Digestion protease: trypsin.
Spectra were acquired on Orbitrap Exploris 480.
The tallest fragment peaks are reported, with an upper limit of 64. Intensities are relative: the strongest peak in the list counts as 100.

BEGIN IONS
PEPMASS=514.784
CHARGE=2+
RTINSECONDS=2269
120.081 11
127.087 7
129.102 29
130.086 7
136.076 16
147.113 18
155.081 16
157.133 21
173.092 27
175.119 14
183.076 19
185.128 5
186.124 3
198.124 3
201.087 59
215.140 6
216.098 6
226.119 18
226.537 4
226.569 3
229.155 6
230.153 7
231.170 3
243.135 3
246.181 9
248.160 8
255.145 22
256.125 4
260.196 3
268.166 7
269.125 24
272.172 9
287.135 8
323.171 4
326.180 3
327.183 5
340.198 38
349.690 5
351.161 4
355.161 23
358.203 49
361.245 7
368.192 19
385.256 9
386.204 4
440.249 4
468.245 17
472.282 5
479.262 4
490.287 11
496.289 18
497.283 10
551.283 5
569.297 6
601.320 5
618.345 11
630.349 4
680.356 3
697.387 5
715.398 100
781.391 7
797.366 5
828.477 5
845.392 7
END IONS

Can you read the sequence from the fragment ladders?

Since the precursor at m/z 514.784 has charge 2+, its neutral mass is 1027.553 Da.

Beginning at water plus a proton (19.018), read the y ions from the C-terminus:
y1 147.113: +128.095 = K
y2 248.160: +101.047 = T
y3 361.245: +113.085 = L/I
y4 490.287: +129.042 = E
y5 618.345: +128.058 = Q
y6 715.398: +97.053 = P
y7 828.477: +113.079 = L/I
From the last y ion to the intact peptide (MH+): 200.08 = a mass that would fit A + E

The steps fix {200.08}LPQELTK, where a mass stands for residues that they leave open. I and L are not distinguished.

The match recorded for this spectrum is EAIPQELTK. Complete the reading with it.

200.08: EA, 200.080 by calculation
Calculated mass 1027.555 Da; observed 1027.553 Da.

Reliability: almost certain, 99%
Interpreted peaks: 147.113 = y1, 248.160 = y2, 361.245 = y3, 490.287 = y4, 618.345 = y5, 715.398 = y6, 358.203 = y6 2+, 828.477 = y7, 201.087 = b2, 129.102 = y1-H2O, 130.086 = y1-NH3, 230.153 = y2-H2O, 601.320 = y5-NH3, 697.387 = y6-H2O, 349.690 = y6-NH3 2+, 183.076 = b2-H2O, 173.092 = a2, 157.133 = internal-AI-CO, 185.128 = internal-AI, 198.124 = internal-PQ-CO, 215.140 = internal-LT, 226.119 = internal-PQ, 243.135 = internal-EL, 355.161 = internal-PQE, 468.245 = internal-IPQE